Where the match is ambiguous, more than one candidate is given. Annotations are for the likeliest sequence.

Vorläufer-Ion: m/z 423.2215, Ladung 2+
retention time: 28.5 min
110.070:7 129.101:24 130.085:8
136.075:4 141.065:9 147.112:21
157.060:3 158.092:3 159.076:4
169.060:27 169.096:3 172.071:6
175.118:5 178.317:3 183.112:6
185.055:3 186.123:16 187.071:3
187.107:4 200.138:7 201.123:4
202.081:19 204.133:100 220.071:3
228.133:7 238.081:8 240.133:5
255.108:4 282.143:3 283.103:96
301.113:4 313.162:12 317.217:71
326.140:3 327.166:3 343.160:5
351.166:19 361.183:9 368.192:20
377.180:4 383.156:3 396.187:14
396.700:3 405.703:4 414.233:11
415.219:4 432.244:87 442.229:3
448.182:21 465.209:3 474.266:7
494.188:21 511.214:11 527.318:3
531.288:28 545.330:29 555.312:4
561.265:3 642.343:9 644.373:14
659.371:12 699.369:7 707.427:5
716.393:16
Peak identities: 147.112 is y1 +K | 204.133 is y2 +G | 317.217 is y3 +L | 432.244 is y4 +D | 545.330 is y5 +L | 659.371 is y6 +N | 716.393 is y7 +G | 187.071 is b2 +EG | 301.113 is b3 +N | 129.101 is y1-18 | 130.085 is y1-17 | 186.123 is y2-18 | 187.107 is y2-17 | 414.233 is y4-18 | 415.219 is y4-17 | 527.318 is y5-18 | 642.343 is y6-17 | 699.369 is y7-17 | 169.060 is b2-18 | 283.103 is b3-18 | 396.187 is b4-18 | 511.214 is b5-18 | 159.076 is a2 | 172.071 is internal GN | 200.138 is internal NL-28 | 228.133 is internal NL | 343.160 is internal NLD
Putative IDs:
  EGNLDLGK, 0.99
PTMs: none
Intensity explained: 68%
Order taken from the database: none

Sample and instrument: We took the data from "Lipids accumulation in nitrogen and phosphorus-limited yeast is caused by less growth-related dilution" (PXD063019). The study's record names Yarrowia lipolytica and Rhodotorula toruloides. Conditions of this sample: strain: IFO0880; material: cells; method: label-free data-dependent acquisition, Orbitrap Fusion Lumos. Digestion: trypsin. Precursor fragmentation: HCD.